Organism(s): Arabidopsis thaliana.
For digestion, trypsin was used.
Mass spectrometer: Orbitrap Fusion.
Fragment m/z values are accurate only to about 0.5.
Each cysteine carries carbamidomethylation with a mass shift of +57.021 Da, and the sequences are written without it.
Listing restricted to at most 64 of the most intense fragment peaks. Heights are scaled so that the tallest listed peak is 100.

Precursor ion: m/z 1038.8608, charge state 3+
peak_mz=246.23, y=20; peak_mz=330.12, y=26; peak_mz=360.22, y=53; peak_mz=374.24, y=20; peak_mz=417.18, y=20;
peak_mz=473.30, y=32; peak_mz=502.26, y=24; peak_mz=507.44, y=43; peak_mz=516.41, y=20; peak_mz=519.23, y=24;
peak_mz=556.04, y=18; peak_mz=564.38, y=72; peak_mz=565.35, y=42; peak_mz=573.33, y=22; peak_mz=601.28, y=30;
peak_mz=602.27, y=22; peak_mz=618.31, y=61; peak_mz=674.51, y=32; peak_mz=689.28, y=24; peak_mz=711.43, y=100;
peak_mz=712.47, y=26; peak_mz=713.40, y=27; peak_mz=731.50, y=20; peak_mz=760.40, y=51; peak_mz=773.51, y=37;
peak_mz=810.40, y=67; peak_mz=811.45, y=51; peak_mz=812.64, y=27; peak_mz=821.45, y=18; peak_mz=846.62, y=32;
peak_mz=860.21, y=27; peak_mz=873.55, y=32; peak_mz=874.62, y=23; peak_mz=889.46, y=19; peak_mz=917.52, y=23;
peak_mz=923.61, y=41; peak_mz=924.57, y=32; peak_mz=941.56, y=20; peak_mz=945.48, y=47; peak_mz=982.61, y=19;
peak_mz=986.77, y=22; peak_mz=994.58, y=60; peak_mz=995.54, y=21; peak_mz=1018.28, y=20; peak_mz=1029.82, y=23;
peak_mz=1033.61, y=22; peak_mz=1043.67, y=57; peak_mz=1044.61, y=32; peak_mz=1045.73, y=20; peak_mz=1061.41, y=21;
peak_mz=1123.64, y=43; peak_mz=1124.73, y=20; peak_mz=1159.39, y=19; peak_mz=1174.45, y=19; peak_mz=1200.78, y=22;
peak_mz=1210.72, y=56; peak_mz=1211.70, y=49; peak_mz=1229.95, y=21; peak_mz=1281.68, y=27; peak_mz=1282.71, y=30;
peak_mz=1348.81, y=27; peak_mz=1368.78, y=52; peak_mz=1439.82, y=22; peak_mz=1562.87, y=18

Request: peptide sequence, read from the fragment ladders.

The precursor is at m/z 1038.8608, its charge is 3+, and its neutral mass is 3113.561 Da.

y ladder, starting at 19.018 for water plus a proton, read from the C-terminus:
y2 246.23: +227.21 = maybe A + R, or K/Q + V, or L/I + N; order not shown
y3 360.22: +113.99 = N
y4 507.44: +147.22 = F
y5 564.38: +56.94 = G
y6 711.43: +147.05 = F
y7 810.40: +98.97 = V
y8 923.61: +113.21 = L/I
y9 994.58: +70.97 = A
y10 1123.64: +129.06 = E
y11 1210.72: +87.08 = S
y12 1281.68: +70.96 = A
y13 1368.78: +87.10 = S
y14 1439.82: +71.04 = A
Interval from the last y ion to the full peptide (MH+): 1674.75 = a gap (residues unknown)

The b series is read from the N-terminus and starts from a proton (1.007):
b? 374.24: +373.23 = a gap (residues unknown)
b? 502.26: +128.02 = K/Q
b? 573.33: +71.07 = A
b? 674.51: +101.18 = T
b? 731.50: +56.99 = G
b? 846.62: +115.12 = D
b? 945.48: +98.86 = V
b? 1348.81: +403.33 = a gap (residues unknown)
b? 1562.87: +214.06 = maybe D + V, or L/I + T; order not shown

From b 1562.87, y 1439.82 and the neutral mass: 112.89 = L/I

Result: [373.23 Da](K/Q)ATGDV[403.33 Da][214.06 Da]LASASEALVFGFN[227.21 Da], incomplete where a mass is shown. Mass does not tell L from I, so L stands for either.

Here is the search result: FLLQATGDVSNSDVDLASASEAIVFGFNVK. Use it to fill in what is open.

Gap 373.23 -> FLL (373.237)
Gap 403.33 -> SNSD (403.134)
Gap 214.06 -> VD (214.095)
Gap 227.21 -> VK (227.163)
Its calculated mass is 3113.556 Da, and the precursor gives 3113.561.

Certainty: 0.99
Labelled peaks:
mz,ion
711.43,y6
564.38,y5
810.40,y7
994.58,y9
1210.72,y11
360.22,y3
1368.78,y13
1211.70,y11 13C
945.48,b9
1123.64,y10
507.44,y4
923.61,y8
674.51,b6
846.62,b8
1281.68,y12
713.40,b7-H2O
1348.81,b13
712.47,y6 13C
502.26,b4
917.52,b18^2+ or a9
1439.82,y14
573.33,b5
995.54,y9 13C
1061.41,b21^2+
1124.73,y10 13C
731.50,b7
941.56,y18^2+
374.24,b3
246.23,y2
1562.87,b15